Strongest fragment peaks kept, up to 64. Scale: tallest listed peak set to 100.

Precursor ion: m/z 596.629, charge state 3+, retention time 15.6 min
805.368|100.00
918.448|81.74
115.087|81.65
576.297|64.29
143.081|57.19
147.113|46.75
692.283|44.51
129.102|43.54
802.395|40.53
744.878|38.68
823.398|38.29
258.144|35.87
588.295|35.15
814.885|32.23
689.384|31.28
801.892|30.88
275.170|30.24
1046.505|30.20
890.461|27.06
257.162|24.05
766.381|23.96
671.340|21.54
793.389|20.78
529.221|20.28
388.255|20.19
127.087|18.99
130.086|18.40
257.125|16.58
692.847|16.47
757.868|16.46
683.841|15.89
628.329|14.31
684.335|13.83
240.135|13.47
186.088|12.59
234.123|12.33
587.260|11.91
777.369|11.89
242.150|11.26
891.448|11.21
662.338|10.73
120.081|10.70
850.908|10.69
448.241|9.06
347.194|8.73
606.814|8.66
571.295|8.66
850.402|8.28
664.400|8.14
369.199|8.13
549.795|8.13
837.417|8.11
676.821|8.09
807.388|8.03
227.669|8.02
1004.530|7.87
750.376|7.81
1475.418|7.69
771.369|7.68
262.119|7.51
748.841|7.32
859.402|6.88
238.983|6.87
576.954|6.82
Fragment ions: a2 = 115.087, imm. F = 120.081, y1-H2O = 129.102, y1-NH3 = 130.086, b2 = 143.081, y1 = 147.113, internal-AN = 186.088, internal-NF-CO = 234.123, internal-LGA = 242.150, b3 = 257.125, y2-H2O = 258.144, internal-NF = 262.119, y3 = 347.194, y4 = 448.241, y11^2+ = 571.295, y6 = 576.297, y12^2+ = 628.329, y13-H2O^2+ = 683.841, y13-NH3^2+ = 684.335, y7 = 689.384, y13^2+ = 692.847, y14-NH3^2+ = 757.868, y14^2+ = 766.381, y15-NH3^2+ = 814.885, y15^2+ = 823.398, y16-NH3^2+ = 850.402, y16-NH3^2+ isotope = 850.908, y10 = 1004.530
Candidate sequences:
1. AANFENHSGK[Carbamyl]LGATAEK (85%)
2. none of these (15%)
Intensity explained: 47% | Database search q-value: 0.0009 | From protein: Vinculin (VCL, P18206) | Location: 630-646 | Taxon: Homo sapiens

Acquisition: Taxon: Homo sapiens. Experimental condition: material: colon biopsy tissue; clinical group: severe ulcerative colitis; treatment: none (no infliximab history). Protease for the digest: trypsin. The measurements used Orbitrap Exploris 480 as the mass spectrometer and HCD for fragmentation.